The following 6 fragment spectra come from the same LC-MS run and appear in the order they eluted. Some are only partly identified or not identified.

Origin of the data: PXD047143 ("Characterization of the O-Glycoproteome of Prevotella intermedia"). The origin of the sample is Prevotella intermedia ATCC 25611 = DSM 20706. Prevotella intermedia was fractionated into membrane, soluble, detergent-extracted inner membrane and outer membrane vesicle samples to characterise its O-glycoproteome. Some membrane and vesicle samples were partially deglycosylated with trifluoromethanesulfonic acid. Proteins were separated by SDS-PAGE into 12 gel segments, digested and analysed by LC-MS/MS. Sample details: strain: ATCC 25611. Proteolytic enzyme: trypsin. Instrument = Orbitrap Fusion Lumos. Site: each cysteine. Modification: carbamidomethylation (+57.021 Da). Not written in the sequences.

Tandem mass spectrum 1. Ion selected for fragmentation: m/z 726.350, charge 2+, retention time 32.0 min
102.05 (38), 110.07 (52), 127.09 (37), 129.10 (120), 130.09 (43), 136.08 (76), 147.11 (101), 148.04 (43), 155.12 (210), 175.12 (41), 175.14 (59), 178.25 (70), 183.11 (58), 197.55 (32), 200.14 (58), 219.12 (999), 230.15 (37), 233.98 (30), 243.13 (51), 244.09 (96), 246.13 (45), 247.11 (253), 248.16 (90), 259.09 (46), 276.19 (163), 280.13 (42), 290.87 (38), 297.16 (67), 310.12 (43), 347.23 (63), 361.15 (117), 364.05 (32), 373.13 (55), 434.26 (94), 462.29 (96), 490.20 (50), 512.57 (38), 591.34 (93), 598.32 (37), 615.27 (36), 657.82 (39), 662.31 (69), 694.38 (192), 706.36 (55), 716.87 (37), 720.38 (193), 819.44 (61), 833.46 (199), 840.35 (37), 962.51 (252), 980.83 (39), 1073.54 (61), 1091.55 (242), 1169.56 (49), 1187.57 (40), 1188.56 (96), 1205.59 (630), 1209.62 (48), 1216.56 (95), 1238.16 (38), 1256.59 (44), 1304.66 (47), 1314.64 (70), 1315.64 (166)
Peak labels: 147.11 y1 +K | 248.16 y2 +T | 347.23 y3 +V | 434.26 y4 +S | 720.38 y6 +E(me)E(me) | 833.46 y7 +L | 962.51 y8 +E | 1091.55 y9 +E | 1205.59 y10 +N | 1304.66 y11 +V | 247.11 b2 +M(ox)V | 361.15 b3 +N | 490.20 b4 +E | 129.10 y1-H2O | 130.09 y1-NH3 | 230.15 y2-H2O | 1073.54 y9-H2O | 1188.56 y10-NH3 | 183.11 b2-CH4SO | 297.16 b3-CH4SO | 219.12 a2 | 243.13 internal-EL | 244.09 internal-NE | 259.09 internal-EE | 373.13 internal-NEE | 102.05 imm(E)
Assignment: M(ox)VNEELE(me)E(me)SVTK
ID confidence: favoured
Next best: M(ox)VNEE(me)LEE(me)SVTK (outside chance); M(ox)VNEE(me)LE(me)ESVTK (outside chance)
Positional isomers that this scan does not fully resolve.
Precursor neutral mass: 1450.685 Da

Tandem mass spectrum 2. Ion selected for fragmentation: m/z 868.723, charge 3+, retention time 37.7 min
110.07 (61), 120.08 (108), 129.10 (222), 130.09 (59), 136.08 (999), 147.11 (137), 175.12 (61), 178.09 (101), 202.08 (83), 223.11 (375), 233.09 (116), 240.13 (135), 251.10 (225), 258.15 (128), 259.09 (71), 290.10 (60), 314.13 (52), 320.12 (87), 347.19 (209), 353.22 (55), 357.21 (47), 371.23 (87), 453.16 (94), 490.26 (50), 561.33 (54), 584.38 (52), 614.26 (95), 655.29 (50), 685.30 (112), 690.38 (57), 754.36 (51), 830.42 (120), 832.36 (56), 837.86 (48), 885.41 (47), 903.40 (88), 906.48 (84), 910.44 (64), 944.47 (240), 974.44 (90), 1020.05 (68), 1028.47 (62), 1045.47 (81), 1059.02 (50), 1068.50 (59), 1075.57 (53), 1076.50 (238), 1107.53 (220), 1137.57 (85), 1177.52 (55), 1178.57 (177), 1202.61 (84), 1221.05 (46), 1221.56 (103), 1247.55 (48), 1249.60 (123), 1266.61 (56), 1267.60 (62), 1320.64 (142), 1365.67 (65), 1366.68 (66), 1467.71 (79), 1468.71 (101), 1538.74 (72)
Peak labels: 147.11 y1 +K | 347.19 y3 +AE | 561.33 y5 +TI | 830.42 y8 +D(-h2o)AT | 944.47 y9 +N | 1107.53 y10 +Y | 1178.57 y11 +A | 1249.60 y12 +A | 1320.64 y13 +A | 1467.71 y14 +F | 1538.74 y15 +A | 1076.50 y20++ | 1177.52 y22++ +SD | 1221.05 y23++ +S | 251.10 b2 +YS | 453.16 b4 +SD | 129.10 y1-H2O | 130.09 y1-NH3 | 258.15 y2-H2O | 233.09 b2-H2O | 320.12 b3-H2O | 223.11 a2 | 290.10 internal-SSD | 314.13 internal-PSE | 614.26 internal-PSEYH | 685.30 internal-PSEYHA | 110.07 imm(H) | 120.08 imm(F) | 136.08 imm(Y) | 1221.56 y23++ iso1 | 1468.71 y14 iso1
Assignment: YSSDPSEYHAFAAAYND(-h2o)ATTIAEK
ID confidence: favoured
Next best: YSSDPSEYHAFAAAYNDAT(-h2o)TIAEK (outside chance)
Positional isomers that this scan does not fully resolve.
Precursor neutral mass: 2603.147 Da

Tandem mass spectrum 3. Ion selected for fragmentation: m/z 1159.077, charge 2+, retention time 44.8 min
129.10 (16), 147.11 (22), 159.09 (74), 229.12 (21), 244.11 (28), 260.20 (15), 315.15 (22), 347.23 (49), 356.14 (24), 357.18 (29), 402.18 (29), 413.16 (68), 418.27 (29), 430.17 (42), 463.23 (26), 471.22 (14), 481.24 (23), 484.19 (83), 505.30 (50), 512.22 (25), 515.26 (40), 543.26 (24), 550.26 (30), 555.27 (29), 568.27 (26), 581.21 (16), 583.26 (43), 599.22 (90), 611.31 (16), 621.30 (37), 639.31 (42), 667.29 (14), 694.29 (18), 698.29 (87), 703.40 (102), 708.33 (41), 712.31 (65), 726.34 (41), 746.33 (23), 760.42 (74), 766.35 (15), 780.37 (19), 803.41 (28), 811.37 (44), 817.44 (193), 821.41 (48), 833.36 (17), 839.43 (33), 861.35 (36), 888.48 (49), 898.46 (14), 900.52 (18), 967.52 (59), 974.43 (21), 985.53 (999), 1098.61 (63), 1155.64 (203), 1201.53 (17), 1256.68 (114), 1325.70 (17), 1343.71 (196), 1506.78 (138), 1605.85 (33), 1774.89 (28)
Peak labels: none made
Assignment: no confident match
Precursor neutral mass: 2316.139 Da

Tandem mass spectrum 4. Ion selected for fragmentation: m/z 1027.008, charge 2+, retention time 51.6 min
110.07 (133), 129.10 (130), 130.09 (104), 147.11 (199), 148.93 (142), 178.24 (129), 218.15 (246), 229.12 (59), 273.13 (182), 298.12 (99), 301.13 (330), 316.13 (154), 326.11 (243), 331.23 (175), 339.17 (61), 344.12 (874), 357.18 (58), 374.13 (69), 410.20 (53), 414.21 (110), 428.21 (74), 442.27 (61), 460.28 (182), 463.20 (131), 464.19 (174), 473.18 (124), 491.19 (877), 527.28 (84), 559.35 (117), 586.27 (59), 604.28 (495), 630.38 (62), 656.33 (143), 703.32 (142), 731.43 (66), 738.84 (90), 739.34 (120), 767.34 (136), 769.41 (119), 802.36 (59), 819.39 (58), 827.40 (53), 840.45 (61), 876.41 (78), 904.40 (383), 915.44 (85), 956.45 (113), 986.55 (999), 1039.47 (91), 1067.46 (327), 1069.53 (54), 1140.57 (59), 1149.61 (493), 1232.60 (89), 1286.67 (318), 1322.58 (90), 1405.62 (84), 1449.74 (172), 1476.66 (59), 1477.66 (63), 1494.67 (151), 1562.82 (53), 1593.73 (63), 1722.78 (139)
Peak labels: 147.11 y1 +K | 218.15 y2 +A | 331.23 y3 +L | 460.28 y4 +E | 559.35 y5 +V | 630.38 y6 +A | 731.43 y7 +T | 986.55 y10 +PSA | 1149.61 y11 +Y | 1286.67 y12 +H | 1449.74 y13 +Y | 1562.82 y14 +L | 344.12 b2 +(ac)-DW | 491.19 b3 +F | 604.28 b4 +L | 767.34 b5 +Y | 904.40 b6 +H | 1067.46 b7 +Y | 1322.58 b10 +PSA | 1494.67 b12 +TA | 1593.73 b13 +V | 1722.78 b14 +E | 129.10 y1-H2O | 130.09 y1-NH3 | 442.27 y4-H2O | 326.11 b2-H2O | 473.18 b3-H2O | 586.27 b4-H2O | 1405.62 b11-H2O | 703.32 b11-H2O++ | 1476.66 b12-H2O | 738.84 b12-H2O++ | 316.13 a2 | 463.20 a3 | 876.41 a6 | 1039.47 a7 | 229.12 internal-VE | 273.13 internal-YH-CO | 301.13 internal-YH | 357.18 internal-PSAT | 414.21 internal-LYH | 428.21 internal-PSATA | 464.19 internal-YHY | 527.28 internal-PSATAV | 110.07 imm(H) | 739.34 b12-H2O++ iso1 | 1477.66 b12-H2O iso1
Assignment: (ac)-DWFLYHYPSATAVELAK
ID confidence: favoured
Precursor neutral mass: 2052.001 Da

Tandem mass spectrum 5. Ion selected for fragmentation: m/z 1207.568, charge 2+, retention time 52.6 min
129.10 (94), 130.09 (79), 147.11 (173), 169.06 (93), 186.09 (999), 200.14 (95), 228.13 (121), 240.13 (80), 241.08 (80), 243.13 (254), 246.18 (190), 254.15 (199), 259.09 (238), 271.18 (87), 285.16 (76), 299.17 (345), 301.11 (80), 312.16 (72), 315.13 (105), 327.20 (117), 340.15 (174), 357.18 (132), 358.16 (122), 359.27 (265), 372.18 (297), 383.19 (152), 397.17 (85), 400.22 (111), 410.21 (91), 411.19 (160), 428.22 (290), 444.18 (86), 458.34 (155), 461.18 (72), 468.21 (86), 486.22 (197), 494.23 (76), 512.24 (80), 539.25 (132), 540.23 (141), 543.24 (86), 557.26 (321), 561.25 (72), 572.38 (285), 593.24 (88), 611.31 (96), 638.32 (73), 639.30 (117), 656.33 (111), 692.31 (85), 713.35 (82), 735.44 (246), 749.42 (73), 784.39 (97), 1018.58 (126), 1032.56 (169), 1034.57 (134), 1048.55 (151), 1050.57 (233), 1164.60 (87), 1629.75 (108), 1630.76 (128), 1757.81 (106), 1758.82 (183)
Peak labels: 147.11 y1 +K | 246.18 y2 +V | 359.27 y3 +L | 458.34 y4 +V | 572.38 y5 +N | 735.44 y6 +Y | 1050.57 y8 +PW(diox) | 1164.60 y9 +N | 1630.76 y13 | 1758.82 y15 +GA | 186.09 b2 +AN | 299.17 b3 +I | 428.22 b4 +E | 557.26 b5 +E | 656.33 b6 +V | 713.35 b7 +G | 784.39 b8 +A | 129.10 y1-H2O | 130.09 y1-NH3 | 169.06 b2-NH3 | 410.21 b4-H2O | 411.19 b4-NH3 | 539.25 b5-H2O | 540.23 b5-NH3 | 638.32 b6-H2O | 639.30 b6-NH3 | 271.18 a3 | 400.22 a4 | 200.14 internal-NI-CO | 228.13 internal-NI | 241.08 internal-EE-H2O | 243.13 internal-IE | 259.09 internal-EE | 285.16 internal-VGAG | 301.11 internal-GAGD | 327.20 internal-NVL | 340.15 internal-EEV-H2O | 357.18 internal-NIE | 358.16 internal-EEV | 372.18 internal-IEE | 486.22 internal-NIEE | 593.24 internal-YNPW(diox) | 692.31 internal-PW(diox)YNV
Assignment: ANIEEVGAGDMYNPW(diox)YNVLVK
ID confidence: favoured
Precursor neutral mass: 2413.121 Da

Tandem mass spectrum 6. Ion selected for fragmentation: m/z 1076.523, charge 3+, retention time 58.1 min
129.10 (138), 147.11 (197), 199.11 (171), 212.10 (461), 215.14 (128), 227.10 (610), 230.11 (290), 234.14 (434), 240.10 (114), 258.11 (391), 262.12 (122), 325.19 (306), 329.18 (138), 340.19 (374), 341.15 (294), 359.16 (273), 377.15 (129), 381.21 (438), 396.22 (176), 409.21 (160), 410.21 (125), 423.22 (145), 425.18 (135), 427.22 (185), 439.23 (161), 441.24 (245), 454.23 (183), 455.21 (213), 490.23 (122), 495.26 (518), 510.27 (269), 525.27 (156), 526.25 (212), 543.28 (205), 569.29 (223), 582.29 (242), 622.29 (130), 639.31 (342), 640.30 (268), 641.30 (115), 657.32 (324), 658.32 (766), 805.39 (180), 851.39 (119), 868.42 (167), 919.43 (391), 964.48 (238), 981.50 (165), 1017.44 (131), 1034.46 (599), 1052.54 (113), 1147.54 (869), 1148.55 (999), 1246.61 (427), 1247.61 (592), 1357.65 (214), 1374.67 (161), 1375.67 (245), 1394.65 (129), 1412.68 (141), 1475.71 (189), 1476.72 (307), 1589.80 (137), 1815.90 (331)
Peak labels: 147.11 y1 +K | 234.14 y2 +S | 381.21 y3 +F | 495.26 y4 +N | 658.32 y5 +Y | 805.39 y6 +F | 919.43 y7 +N | 1034.46 y8 +D | 1147.54 y9 +I | 1246.61 y10 +V | 1374.67 y11 +Q | 1475.71 y12 +T | 258.11 b2 +QE | 359.16 b3 +T | 543.28 b5 +IA | 657.32 b6 +N | 868.42 b8 +PN | 981.50 b9 +I | 1052.54 b10 +A | 129.10 y1-H2O | 641.30 y5-NH3 | 1017.44 y8-NH3 | 1357.65 y11-NH3 | 1476.72 y27-NH3++ | 240.10 b2-H2O | 341.15 b3-H2O | 454.23 b4-H2O | 455.21 b4-NH3 | 525.27 b5-H2O | 526.25 b5-NH3 | 639.31 b6-H2O | 851.39 b8-NH3 | 964.48 b9-NH3 | 1394.65 b14-H2O | 230.11 a2 | 199.11 internal-PE-CO | 212.10 internal-NP | 215.14 internal-TI | 227.10 internal-PE | 262.12 internal-NF | 325.19 internal-PNI | 329.18 internal-TQV | 340.19 internal-PEL | 377.15 internal-DNF | 396.22 internal-IANP | 425.18 internal-NFY | 427.22 internal-SPEL | 439.23 internal-NPNI | 441.24 internal-PELT | 490.23 internal-IDNF | 569.29 internal-PELTQ | 582.29 internal-PNIAGE | 1148.55 y9 iso1 | 1247.61 y10 iso1 | 1375.67 y11 iso1
Assignment: QETIANPNIAGESSPELTQVIDNFYNFSK picked at isotope +1
ID confidence: secure
Precursor neutral mass: 3226.547 Da (M+1 peak) | Residues whose order the peaks leave open: Q1-E2, I4-A5, P7-N8, G11-L17